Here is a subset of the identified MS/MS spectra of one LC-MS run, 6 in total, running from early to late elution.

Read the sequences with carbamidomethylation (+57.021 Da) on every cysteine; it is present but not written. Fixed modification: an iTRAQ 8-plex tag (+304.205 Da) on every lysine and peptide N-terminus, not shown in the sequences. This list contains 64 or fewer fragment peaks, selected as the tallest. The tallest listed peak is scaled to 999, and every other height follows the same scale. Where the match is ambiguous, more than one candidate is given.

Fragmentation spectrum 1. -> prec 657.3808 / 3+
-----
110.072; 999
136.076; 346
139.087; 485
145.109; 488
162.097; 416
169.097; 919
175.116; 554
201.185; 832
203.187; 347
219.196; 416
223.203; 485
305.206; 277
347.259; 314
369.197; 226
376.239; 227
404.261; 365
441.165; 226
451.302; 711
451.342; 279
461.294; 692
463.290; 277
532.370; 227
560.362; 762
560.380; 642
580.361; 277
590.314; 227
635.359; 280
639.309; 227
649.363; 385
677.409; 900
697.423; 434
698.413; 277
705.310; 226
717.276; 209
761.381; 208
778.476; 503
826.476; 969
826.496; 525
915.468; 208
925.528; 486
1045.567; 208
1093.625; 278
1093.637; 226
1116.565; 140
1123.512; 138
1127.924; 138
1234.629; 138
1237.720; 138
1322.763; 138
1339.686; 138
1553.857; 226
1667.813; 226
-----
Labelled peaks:
- 110.072: Imm-H
- 461.294: b2
- 532.370: a3
- 560.380: b3
- 580.361: y2
- 677.409: y3
- 697.423: b4
- 778.476: y4
- 826.476: b5
- 925.528: b6
- 1093.625: b8
Potential peptides:
1. VGVHEVPAVTPEK - 99%
PTMs: only the fixed ones
Intensity explained: 32%
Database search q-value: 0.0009
Residues whose order the peaks leave open: V1-G2, P7-A8, E12-K13

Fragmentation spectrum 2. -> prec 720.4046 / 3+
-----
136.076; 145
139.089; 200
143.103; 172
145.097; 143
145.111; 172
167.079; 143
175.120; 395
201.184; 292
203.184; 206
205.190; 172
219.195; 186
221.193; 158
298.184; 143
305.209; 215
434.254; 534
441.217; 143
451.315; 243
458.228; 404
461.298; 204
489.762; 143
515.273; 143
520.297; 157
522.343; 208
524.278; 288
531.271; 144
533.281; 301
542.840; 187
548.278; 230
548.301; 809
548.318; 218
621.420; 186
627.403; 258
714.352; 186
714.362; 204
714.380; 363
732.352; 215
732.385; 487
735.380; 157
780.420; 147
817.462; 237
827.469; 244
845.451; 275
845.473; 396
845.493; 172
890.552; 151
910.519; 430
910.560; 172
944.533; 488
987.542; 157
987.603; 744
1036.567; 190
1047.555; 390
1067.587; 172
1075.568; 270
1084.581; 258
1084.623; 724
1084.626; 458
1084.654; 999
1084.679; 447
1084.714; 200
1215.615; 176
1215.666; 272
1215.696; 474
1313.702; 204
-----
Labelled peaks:
- 175.120: y1
- 434.254: b1
- 441.217: y4-NH3
- 458.228: y4
- 520.297: a2
- 531.271: b2-NH3
- 548.301: b2
- 714.380: b4-H2O
- 732.385: b4
- 827.469: b5-H2O
- 845.473: b5
- 890.552: y5
- 944.533: b6
- 987.603: y6
- 1075.568: b7
- 1084.654: y7
- 1215.696: y8
Potential peptides:
1. ENPSLVMPPKPADR - 99%
PTMs: only the fixed ones
Intensity explained: 40%
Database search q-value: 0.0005
Residues whose order the peaks leave open: P3-S4, P11-D13

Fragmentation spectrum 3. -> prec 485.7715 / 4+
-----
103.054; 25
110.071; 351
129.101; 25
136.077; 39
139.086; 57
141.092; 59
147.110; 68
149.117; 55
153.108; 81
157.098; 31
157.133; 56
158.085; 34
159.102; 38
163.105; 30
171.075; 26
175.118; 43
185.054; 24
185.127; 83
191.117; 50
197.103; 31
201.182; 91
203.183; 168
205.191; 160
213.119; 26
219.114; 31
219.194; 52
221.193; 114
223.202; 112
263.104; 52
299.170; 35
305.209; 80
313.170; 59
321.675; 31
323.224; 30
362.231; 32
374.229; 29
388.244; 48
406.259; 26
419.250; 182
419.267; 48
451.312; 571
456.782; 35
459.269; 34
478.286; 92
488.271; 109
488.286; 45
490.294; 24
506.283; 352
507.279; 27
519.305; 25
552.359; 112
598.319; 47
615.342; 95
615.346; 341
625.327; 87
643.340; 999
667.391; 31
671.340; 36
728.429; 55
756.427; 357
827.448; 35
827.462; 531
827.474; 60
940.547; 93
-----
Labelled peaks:
- 110.071: Imm-H
- 157.133: internal-IA-CO
- 185.127: internal-IA
- 305.209: tag ion
- 313.170: b3-H2O 2+
- 419.250: b1
- 451.312: y1
- 478.286: a2
- 488.271: b2-H2O
- 506.283: b2
- 552.359: y2
- 615.346: a3
- 625.327: b3-H2O
- 643.340: b3
- 667.391: y3
- 728.429: a4
- 756.427: b4
- 827.462: b5
- 940.547: b6
Potential peptides:
1. NSHIAIAFDDTK - 99%
PTMs: only the fixed ones
Intensity explained: 67%
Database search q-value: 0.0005
Residues whose order the peaks leave open: A7-D9

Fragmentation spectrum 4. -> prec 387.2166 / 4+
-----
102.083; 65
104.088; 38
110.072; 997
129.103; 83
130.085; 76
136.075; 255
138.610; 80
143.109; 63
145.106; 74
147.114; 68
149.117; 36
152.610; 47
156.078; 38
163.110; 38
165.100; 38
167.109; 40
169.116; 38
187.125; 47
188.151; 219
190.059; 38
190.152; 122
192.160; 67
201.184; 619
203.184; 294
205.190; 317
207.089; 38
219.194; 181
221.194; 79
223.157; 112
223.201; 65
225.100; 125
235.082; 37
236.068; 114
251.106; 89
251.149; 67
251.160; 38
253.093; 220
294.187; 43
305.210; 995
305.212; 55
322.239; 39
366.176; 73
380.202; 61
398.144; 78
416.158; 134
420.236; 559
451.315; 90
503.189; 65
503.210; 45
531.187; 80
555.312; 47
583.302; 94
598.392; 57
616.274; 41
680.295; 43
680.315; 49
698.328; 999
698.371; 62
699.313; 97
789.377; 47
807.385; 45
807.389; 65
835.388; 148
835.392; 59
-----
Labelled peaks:
- 110.072: Imm-H
- 136.075: Imm-Y
- 305.212: tag ion
- 366.176: internal-DHL
- 416.158: internal-YDH
- 420.236: b1
- 451.315: y1
- 555.312: a2
- 583.302: b2
- 598.392: y2
- 680.315: b3-H2O
- 698.328: b3
- 807.389: a4
- 835.388: b4
Potential peptides:
1. DYDHLFK - 99%
PTMs: only the fixed ones
Intensity explained: 40%
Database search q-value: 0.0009
Residues whose order the peaks leave open: none

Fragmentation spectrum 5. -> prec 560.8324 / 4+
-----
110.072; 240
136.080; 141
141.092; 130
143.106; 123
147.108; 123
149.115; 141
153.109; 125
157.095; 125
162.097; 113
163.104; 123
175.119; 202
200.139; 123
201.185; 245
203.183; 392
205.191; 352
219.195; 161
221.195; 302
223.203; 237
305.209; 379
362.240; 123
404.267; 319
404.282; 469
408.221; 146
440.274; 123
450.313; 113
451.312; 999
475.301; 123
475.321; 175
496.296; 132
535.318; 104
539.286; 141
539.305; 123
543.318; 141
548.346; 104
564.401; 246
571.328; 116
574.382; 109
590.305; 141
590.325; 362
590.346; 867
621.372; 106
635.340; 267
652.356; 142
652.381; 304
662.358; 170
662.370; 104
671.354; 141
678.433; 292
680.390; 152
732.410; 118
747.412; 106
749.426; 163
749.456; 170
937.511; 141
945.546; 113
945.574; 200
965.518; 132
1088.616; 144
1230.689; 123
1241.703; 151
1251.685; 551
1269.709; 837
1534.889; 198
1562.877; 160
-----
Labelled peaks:
- 404.282: b1
- 408.221: internal-PPVN
- 451.312: y1
- 475.321: b2
- 543.318: b7 2+
- 564.401: y2
- 590.346: b3
- 678.433: y3
- 732.410: b11 2+
- 1251.685: b9-H2O
- 1269.709: b9
- 1534.889: a12
- 1562.877: b12
Potential peptides:
1. VADPIERPSPPVNLK - 99%
PTMs: only the fixed ones
Intensity explained: 37%
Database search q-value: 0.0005
Residues whose order the peaks leave open: P4-R7, P8-S9

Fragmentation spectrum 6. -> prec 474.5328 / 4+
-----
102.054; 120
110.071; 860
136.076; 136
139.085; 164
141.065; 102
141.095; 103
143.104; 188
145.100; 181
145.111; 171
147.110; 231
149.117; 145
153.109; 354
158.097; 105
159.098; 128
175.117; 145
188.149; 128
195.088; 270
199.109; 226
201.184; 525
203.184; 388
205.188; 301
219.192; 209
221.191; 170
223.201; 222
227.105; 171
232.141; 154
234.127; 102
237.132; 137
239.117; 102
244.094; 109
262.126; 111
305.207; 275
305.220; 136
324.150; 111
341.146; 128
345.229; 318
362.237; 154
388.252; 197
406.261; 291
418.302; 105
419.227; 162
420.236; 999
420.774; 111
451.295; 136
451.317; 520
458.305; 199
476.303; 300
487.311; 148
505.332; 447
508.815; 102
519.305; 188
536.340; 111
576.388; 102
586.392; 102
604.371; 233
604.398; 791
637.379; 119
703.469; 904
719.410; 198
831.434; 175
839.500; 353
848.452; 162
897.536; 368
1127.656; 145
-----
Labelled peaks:
- 102.054: Imm-E
- 110.071: Imm-H
- 406.261: b1
- 419.227: internal-GFTL
- 420.774: b5 2+
- 451.317: y1
- 487.311: b2-H2O
- 505.332: b2
- 519.305: y7-H2O 2+
- 586.392: b3-H2O
- 604.398: b3
- 637.379: y3
- 703.469: b4
- 897.536: b6
- 1127.656: b8-H2O
Potential peptides:
1. TVVVHGFTLGEK - 99%
PTMs: only the fixed ones
Intensity explained: 35%
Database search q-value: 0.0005
Residues whose order the peaks leave open: F7-L9, G10-E11

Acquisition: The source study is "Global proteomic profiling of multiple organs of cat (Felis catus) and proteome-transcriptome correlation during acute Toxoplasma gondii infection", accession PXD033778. Sample origin: Felis catus. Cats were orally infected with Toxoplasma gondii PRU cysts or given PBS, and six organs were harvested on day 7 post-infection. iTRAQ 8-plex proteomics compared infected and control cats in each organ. Sample details: time: 7 days post-infection. The protease here was trypsin. Spectra from TripleTOF 5600.